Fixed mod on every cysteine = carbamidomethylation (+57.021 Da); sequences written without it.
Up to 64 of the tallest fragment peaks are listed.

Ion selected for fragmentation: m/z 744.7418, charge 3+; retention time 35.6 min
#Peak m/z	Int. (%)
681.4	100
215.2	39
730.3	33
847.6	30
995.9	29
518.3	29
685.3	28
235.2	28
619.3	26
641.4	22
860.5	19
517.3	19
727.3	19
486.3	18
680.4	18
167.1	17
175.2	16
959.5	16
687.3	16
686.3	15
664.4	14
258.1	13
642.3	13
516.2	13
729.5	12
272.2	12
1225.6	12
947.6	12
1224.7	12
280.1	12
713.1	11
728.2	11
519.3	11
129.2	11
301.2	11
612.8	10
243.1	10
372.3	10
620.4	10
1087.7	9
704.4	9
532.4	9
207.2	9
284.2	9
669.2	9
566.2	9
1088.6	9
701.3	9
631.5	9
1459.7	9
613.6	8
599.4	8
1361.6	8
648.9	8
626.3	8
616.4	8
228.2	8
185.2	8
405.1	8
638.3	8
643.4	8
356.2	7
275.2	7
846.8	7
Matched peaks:
- y_1+ +R, 175.2
- y_2+ +P, 272.2
- y_5+ +PHL, 619.3
- y_7+ +LQ, 860.5
- y_8+ +V, 959.5
- y_9+ +Q, 1087.7
- y_10+ +H, 1224.7
- y_10++, 612.8
- y_11+ +H, 1361.6
- y_11++, 681.4
- y_12++ +P, 730.3
- y_17++, 995.9
- b_2+ +LE, 243.1
- a_2+, 215.2
- y_5+ isotope, 620.4
Match: LEPSLPHPHHQVLQPHLPR - 99%
PTMs: none
Chemical formula: C102H158N32O25
Monoisotopic mass: 2231.2076 Da
Error: -1.8 ppm
Matched intensity: 36%
Protein match: Insulin receptor substrate 1 (IRS1, P35568)
Location: 825-843
Observed mass: 2231.204 Da
Residues whose order the peaks leave open: L1-E2, P3-H7, L13-Q14, P15-L17

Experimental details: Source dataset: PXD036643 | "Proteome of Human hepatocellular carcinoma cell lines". The sample was prepared from Homo sapiens. Recorded for this sample: run type: fraction series; strain: HCCLM3; material: cultured cells; health: hepatocellular carcinoma; medium: DMEM with 10% fetal bovine serum; extract: whole-cell lysate tryptic peptides, high-pH reversed-phase fractionated; fraction: 6. Enzyme: trypsin. Acquisition details: instrument Q Exactive HF, fragmentation HCD. The fragment scans are low resolution (about ±0.5 m/z).